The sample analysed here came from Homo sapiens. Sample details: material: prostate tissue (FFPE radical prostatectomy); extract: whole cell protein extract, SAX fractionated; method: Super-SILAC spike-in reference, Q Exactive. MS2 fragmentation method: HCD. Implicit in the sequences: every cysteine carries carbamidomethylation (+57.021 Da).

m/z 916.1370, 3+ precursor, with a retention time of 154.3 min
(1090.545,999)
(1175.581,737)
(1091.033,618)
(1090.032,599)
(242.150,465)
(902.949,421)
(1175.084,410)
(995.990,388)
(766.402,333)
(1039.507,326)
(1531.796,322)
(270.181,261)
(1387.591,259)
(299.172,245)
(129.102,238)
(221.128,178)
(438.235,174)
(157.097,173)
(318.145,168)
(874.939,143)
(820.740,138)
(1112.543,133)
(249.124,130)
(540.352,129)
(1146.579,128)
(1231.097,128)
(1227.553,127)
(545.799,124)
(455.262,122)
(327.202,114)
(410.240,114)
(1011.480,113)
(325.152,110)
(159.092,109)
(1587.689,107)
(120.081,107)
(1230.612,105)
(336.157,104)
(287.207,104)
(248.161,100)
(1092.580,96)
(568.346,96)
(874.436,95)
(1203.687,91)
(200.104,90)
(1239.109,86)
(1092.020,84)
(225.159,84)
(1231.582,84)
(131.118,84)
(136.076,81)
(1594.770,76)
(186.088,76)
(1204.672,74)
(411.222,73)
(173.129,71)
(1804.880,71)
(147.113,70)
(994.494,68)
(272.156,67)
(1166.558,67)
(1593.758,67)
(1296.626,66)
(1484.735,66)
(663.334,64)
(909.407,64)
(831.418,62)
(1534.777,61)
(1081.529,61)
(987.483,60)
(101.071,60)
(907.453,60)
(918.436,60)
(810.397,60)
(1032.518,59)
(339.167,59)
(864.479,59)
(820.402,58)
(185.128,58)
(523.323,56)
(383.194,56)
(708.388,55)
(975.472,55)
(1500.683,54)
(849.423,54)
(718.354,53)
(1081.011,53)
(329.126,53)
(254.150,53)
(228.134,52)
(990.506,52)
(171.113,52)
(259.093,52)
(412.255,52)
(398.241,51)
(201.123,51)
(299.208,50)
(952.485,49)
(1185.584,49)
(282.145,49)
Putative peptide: GVLQGITSWGSEPCALPERPSLYTK, 0.99
Monoisotopic mass: 2745.3796 Da
Share of listed intensity explained: 52%
Bond coverage: 15 of 24
Protein's organism: Homo sapiens
Observed mass: 2745.389 Da
Residues the ladder does not order: G1-V2, S11-E12, P13-L16, P17-R19, P20-L22
Marked peaks:
imm Q: 101.071
a2: 129.102
imm Y: 136.076
y1: 147.113
b2: 157.097
imm W: 159.092
int GI: 171.113
int SL-CO: 173.129
int AL: 185.128
int QG: 186.088
int SL: 201.123
int LQ: 242.150
y2: 248.161
b3: 270.181
int LQG: 299.172
int PCA: 329.126
b4: 398.241
y3: 411.222
int LQGI: 412.255
b5-NH3: 438.235
b5: 455.262
a6: 540.352
y9 2+: 545.799
b6: 568.346
y6: 708.388
y13 2+: 766.402
y15 2+: 874.436
y15 2+ isotope: 874.939
y16 2+: 902.949
y17-NH3 2+: 987.483
y17 2+: 995.990
y18 2+: 1039.507
y19 2+: 1090.032
y20 2+: 1146.579
y21 2+: 1175.084
y21 2+ isotope: 1175.581
y22 2+: 1239.109
y13: 1531.796
y16: 1804.880